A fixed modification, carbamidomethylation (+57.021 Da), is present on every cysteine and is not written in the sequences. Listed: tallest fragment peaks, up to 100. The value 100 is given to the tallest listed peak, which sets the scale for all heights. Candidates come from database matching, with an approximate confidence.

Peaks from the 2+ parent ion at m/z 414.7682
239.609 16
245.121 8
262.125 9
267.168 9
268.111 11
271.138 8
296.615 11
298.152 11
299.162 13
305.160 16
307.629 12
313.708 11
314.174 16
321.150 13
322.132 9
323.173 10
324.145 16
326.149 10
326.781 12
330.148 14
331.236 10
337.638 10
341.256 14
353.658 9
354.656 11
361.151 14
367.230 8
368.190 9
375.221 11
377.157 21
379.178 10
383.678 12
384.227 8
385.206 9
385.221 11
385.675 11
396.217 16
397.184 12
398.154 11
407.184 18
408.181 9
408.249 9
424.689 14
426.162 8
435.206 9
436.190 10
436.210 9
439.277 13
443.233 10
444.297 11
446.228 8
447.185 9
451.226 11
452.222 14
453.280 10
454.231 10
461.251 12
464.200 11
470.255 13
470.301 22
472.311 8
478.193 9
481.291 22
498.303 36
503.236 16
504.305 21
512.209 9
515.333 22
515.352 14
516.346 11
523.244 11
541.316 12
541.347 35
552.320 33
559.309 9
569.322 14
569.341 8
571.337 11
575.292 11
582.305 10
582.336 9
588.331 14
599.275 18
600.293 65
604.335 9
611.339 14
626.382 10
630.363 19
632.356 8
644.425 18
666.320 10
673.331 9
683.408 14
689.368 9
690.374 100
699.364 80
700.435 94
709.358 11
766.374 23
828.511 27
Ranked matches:
1. KGQALALK | probable
Modified residues: none
Molecular formula: C37H69N11O10
Bond coverage: 5 of 7
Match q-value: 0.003
Protein match: TIGR02301 family protein (CCNA_03486, A0A0H3CF25)
Protein's organism: Caulobacter vibrioides
Measured neutral mass: 827.522 Da
Marked peaks: 331.236 is y3 | 515.352 is y5 | 700.435 is y7 | 385.221 is b4 | 498.303 is b5 | 569.341 is b6 | 626.382 is y6-NH3 | 683.408 is y7-NH3 | 368.190 is b4-NH3 | 552.320 is b6-NH3 | 541.347 is a6

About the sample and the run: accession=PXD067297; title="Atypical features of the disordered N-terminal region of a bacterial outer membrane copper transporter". Sample from Caulobacter vibrioides NA1000. The sample: strain: NA1000; medium: PYE. The proteins were cleaved with trypsin. MS instrument: timsTOF Pro.